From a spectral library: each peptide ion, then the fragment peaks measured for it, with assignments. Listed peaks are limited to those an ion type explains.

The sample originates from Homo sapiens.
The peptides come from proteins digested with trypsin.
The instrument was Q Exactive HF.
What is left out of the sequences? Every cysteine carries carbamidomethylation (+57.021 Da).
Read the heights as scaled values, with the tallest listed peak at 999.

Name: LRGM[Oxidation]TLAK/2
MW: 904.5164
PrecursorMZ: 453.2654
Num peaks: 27
112.087 24 immonium R-NH3
129.102 676 y1-H2O
130.086 479 y1-NH3
147.113 611 y1
200.140 62 y2-H2O
201.124 51 y2-NH3
218.150 320 y2
253.166 71 b2-NH3
270.192 21 b2
279.147 65 b5-H2O++
288.154 56 b5++
331.232 44 y3
415.254 23 y4-NH3
421.266 999 p-CH4SO++
474.251 64 b4
511.296 102 b5-CH4SO
547.301 46 a5
557.289 48 b5-H2O
575.297 323 b5
619.305 93 y6-NH3
624.382 292 b6-CH4SO
636.341 20 y6
660.381 124 a6
688.380 197 b6
695.419 352 b7-CH4SO
731.427 122 a7
759.415 155 b7
P(correct): 0.99

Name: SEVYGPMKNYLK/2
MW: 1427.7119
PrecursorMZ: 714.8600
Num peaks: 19
102.055 34 immonium E
129.103 351 y1-H2O
130.086 169 y1-NH3
136.076 357 immonium Y
147.113 234 y1
155.082 41 internal GP
189.087 307 a2
217.082 999 b2
260.197 58 y2
316.149 351 b3
447.249 67 y7++
475.759 168 y8++
537.304 72 y4
557.291 230 y9++
606.825 81 y10++
665.397 48 y5
893.484 221 y7
950.515 460 y8
1113.568 295 y9
P(correct): 0.90

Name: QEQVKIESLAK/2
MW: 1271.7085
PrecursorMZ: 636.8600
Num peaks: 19
101.071 209 a1
129.102 789 y1-H2O
130.087 480 y1-NH3
147.113 768 y1
200.141 155 y2-H2O
218.151 430 y2
240.098 134 b2-H2O
258.107 177 b2
331.235 115 y3
369.141 479 b3-NH3
386.166 100 b3
418.269 165 y4
468.202 138 b4-NH3
547.308 155 y5
627.853 533 p-H2O++
628.347 999 p-NH3++
660.395 181 y6
788.484 225 y7
887.556 114 y8
P(correct): 0.99

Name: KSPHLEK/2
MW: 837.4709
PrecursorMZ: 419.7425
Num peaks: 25
101.108 23 a1
102.055 58 immonium E
110.072 257 immonium H
129.102 999 y1-H2O
130.086 192 y1-NH3
147.113 250 y1
198.124 70 b2-H2O
199.108 55 b2-NH3
216.134 47 b2
258.144 104 y2-H2O
276.156 89 y2
304.141 64 internal SPH-H2O
312.179 85 y5++
322.150 43 internal SPH
348.203 75 internal PHL
380.192 48 internal HLE
389.239 112 y3
410.733 20 p-H2O++
411.226 68 p-NH3++
435.235 26 internal SPHL
450.245 24 b4
526.298 124 y4
623.351 320 y5
692.371 61 b6
710.384 144 y6
P(correct): 0.99

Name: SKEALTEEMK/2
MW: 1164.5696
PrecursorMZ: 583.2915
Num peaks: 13
129.102 999 y1-H2O
147.113 78 y1
198.124 45 b2-H2O
216.134 172 b2
278.154 149 y2
327.166 36 b3-H2O
345.176 50 b3
360.139 59 internal TEE
536.236 45 y4
637.278 64 y5
750.362 59 y6
821.398 148 y7
950.443 212 y8
P(correct): 0.99

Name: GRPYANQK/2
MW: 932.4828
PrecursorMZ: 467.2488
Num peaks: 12
129.102 915 y1-H2O
130.086 340 y1-NH3
147.112 240 y1
197.103 804 b2-NH3
214.131 309 b2
258.146 453 y2-NH3
360.686 258 y6++
458.731 326 p-NH3++
517.288 206 a5
545.283 295 b5
659.322 999 b6
720.362 267 y6
P(correct): 0.95